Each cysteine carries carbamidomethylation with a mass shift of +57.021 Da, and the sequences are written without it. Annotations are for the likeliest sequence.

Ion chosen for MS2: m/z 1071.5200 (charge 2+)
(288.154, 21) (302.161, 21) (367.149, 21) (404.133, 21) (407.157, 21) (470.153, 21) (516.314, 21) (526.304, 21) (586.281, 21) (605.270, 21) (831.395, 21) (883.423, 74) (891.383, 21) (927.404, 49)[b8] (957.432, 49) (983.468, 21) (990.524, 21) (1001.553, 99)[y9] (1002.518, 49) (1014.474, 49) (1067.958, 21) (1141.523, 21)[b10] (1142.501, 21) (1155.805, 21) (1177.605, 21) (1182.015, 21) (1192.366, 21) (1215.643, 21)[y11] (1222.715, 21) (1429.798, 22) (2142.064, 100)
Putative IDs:
1. AGEYEYTIDVPGETTNVKR, probability 60%
2. none of these, probability 40%
Measured neutral mass: 2141.025 Da

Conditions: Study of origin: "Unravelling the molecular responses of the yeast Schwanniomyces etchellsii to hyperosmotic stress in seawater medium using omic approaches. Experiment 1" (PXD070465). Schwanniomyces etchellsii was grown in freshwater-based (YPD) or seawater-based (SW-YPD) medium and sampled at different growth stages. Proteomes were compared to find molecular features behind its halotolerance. Sample conditions: organism: Schwanniomyces etchellsii; strain: CECT 11406; material: yeast cells. Cleavage enzyme: trypsin. The data come from TripleTOF 6600+.